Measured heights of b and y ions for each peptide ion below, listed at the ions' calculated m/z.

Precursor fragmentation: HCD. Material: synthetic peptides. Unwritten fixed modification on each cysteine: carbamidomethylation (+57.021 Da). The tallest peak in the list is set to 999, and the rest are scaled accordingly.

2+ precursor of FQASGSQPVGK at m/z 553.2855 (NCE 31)
830.437/999 [y(9)]
759.400/306 [y(8)]
672.367/145 [y(7)]
578.257/23 [b(6)]
479.751/29 [y(10)(2+)]
400.255/310 [y(4)]
380.203/25 [y(8)(2+)]
347.171/120 [b(3)]
276.134/507 [b(2)]
204.134/86 [y(2)]
147.113/34 [y(1)]

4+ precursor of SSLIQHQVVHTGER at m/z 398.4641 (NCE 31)
925.485/770 [y(8)]
797.426/574 [y(7)]
698.358/595 [y(6)]
652.347/226 [y(11)(2+)]
599.290/966 [y(5)]
531.776/999 [y(9)(2+)]
472.928/228 [y(12)(3+)]
463.246/221 [y(8)(2+)]
462.231/851 [y(4)]
435.234/178 [y(11)(3+)]
361.183/286 [y(3)]
300.148/213 [y(5)(2+)]
175.119/689 [y(1)]
175.071/292 [b(2)]

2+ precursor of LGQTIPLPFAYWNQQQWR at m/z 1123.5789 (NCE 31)
1846.939/18 [y(14)]
1733.855/999 [y(13)]
1636.802/40 [y(12)]
1523.718/469 [y(11)]
1426.665/36 [y(10)]
1279.597/107 [y(9)]
1208.560/128 [y(8)]
1045.496/144 [y(7)]
923.973/10 [y(14)(2+)]
867.431/40 [y(13)(2+)]
859.417/95 [y(6)]
818.905/14 [y(12)(2+)]
762.363/180 [y(11)(2+)]
745.374/42 [y(5)]
723.440/20 [b(7)]
617.315/43 [y(4)]
610.356/40 [b(6)]
513.303/72 [b(5)]
489.257/42 [y(3)]
400.219/261 [b(4)]
361.198/55 [y(2)]
299.171/213 [b(3)]
175.119/57 [y(1)]
171.113/37 [b(2)]

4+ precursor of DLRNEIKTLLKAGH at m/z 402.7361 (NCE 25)
869.484/90 [b(7)]
741.389/321 [b(6)]
739.446/184 [y(7)]
638.398/61 [y(6)]
628.305/835 [b(5)]
598.854/131 [b(10)(2+)]
542.311/465 [b(9)(2+)]
525.314/171 [y(5)]
499.262/61 [b(4)]
498.303/376 [y(13)(3+)]
490.816/91 [y(9)(2+)]
485.769/229 [b(8)(2+)]
484.956/35 [b(13)(3+)]
460.609/324 [y(12)(3+)]
435.246/56 [b(7)(2+)]
434.274/863 [y(8)(2+)]
412.230/596 [y(4)]
385.219/47 [b(3)]
370.227/403 [y(7)(2+)]
327.547/999 [y(9)(3+)]
319.703/42 [y(6)(2+)]
314.656/178 [b(5)(2+)]
289.852/48 [y(8)(3+)]
284.135/899 [y(3)]
263.161/72 [y(5)(2+)]
250.135/51 [b(4)(2+)]
229.118/112 [b(2)]
213.098/189 [y(2)]
206.619/138 [y(4)(2+)]
193.113/32 [b(3)(2+)]
156.077/538 [y(1)]

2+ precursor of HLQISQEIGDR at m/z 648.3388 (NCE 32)
1158.611/363 [y(10)]
1121.559/27 [b(10)]
1045.527/981 [y(9)]
949.510/24 [b(8)]
917.469/384 [y(8)]
836.426/45 [b(7)]
804.385/386 [y(7)]
717.353/64 [y(6)]
707.383/13 [b(6)]
589.294/43 [y(5)]
579.809/7 [y(10)(2+)]
579.325/14 [b(5)]
492.293/92 [b(4)]
460.251/103 [y(4)]
418.717/5 [b(7)(2+)]
379.209/148 [b(3)]
347.167/72 [y(3)]
290.146/10 [y(2)]
251.150/999 [b(2)]
175.119/237 [y(1)]

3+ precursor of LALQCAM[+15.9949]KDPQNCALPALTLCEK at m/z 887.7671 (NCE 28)
1389.687/54 [y(12)]
1275.644/67 [y(11)]
1118.515/114 [y(19)(2+)]
1115.613/131 [y(10)]
1047.496/163 [b(9)]
1044.576/126 [y(9)]
931.492/999 [y(8)]
865.905/55 [b(15)(2+)]
834.439/66 [y(7)]
809.363/136 [b(14)(2+)]
807.903/97 [y(14)(2+)]
773.844/79 [b(13)(2+)]
763.402/52 [y(6)]
650.318/79 [y(5)]
522.792/73 [y(9)(2+)]
466.250/124 [y(8)(2+)]
436.186/59 [y(3)]
426.271/54 [b(4)]
185.128/146 [b(2)]
147.113/32 [y(1)]